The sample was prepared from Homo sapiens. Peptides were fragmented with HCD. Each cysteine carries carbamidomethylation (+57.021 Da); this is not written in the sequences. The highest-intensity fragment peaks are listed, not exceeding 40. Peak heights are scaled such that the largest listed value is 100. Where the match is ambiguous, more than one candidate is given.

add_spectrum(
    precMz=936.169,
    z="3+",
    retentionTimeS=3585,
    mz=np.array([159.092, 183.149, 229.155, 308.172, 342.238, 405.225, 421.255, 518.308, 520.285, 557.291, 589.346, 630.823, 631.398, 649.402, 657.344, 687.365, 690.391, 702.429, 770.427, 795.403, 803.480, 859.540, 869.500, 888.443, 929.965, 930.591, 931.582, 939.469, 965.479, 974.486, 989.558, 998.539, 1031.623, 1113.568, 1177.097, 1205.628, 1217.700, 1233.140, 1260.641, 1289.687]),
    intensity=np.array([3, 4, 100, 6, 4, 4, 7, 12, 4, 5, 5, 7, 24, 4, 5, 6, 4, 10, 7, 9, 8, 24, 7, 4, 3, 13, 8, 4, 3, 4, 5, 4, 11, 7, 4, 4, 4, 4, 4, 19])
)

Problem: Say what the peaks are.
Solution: W immonium at 159.092, y2 at 229.155, IGH internal at 308.172, y3 at 342.238, PIGH internal at 405.225, IGHI internal at 421.255, PIGHI internal at 518.308, b5 at 520.285, b10^2+ at 557.291, b11^2+ at 630.823, y6 at 649.402, b6 at 657.344, b12^2+ at 687.365, b7 at 770.427, b14^2+ at 795.403, y8 at 859.540, b8 at 869.500, b15^2+ at 888.443, b16-H2O^2+ at 929.965, y9 at 930.591, b17-H2O^2+ at 965.479, b17^2+ at 974.486, b9 at 998.539, y10 at 1031.623, b10 at 1113.568, y11 at 1217.700, b22^2+ at 1233.140, b11 at 1260.641, b23^2+ at 1289.687

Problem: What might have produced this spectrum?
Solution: PTAIHHIVEDFLTDWTAPIGHILPL
P(correct): 99%

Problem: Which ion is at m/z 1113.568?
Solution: m/z 1113.568 = b10; the first 10 residues (PTAIHHIVED), charge 1+.

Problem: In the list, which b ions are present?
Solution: b5, b6, b7, b8, b9, b10, b11, b12, b14, b15, b17, b22 and b23.